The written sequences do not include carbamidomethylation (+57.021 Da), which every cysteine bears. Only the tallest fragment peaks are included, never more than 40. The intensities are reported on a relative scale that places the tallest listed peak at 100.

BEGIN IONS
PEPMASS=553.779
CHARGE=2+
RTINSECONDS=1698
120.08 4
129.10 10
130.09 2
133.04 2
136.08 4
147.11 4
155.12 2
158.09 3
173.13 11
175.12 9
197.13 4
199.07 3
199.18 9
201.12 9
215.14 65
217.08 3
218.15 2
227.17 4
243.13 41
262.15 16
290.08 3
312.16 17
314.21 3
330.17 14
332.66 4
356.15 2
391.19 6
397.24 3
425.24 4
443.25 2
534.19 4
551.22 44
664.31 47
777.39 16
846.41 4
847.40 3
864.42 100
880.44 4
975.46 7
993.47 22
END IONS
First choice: LESLICESR (confidence 99%)
Mods: only the fixed ones; Theoretical neutral mass: 1105.5438 Da; Intensity explained: 92%; Cleavages seen: 8 of 8; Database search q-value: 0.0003; Protein match: Unconventional myosin-VI (MYO6, Q9UM54); Precursor neutral mass: 1105.543 Da; Order not fixed by the main ion series: none
Peak annotations: 175.12 -> y1 +R, 262.15 -> y2 +S, 391.19 -> y3 +E, 551.22 -> y4 +C, 664.31 -> y5 +I, 332.66 -> y5++, 777.39 -> y6 +L, 864.42 -> y7 +S, 993.47 -> y8 +E, 243.13 -> b2 +LE, 330.17 -> b3 +S, 443.25 -> b4 +L, 158.09 -> y1-NH3, 534.19 -> y4-NH3, 846.41 -> y7-H2O, 847.40 -> y7-NH3, 975.46 -> y8-H2O, 312.16 -> b3-H2O, 425.24 -> b4-H2O, 215.14 -> a2, 173.13 -> int. SL-CO, 199.07 -> int. ES-H2O, 199.18 -> int. LI-CO, 201.12 -> int. SL, 217.08 -> int. ES, 227.17 -> int. LI, 290.08 -> int. CE, 314.21 -> int. SLI, 133.04 -> immonium C(cam)

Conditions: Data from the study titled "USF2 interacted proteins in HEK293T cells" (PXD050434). The analysed material came from Homo sapiens. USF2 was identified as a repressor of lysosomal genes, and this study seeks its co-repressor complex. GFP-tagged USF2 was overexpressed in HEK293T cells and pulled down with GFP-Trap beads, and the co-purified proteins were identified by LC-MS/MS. Cleaved with trypsin. The measurements used Orbitrap Exploris 240 as the mass spectrometer and HCD for fragmentation.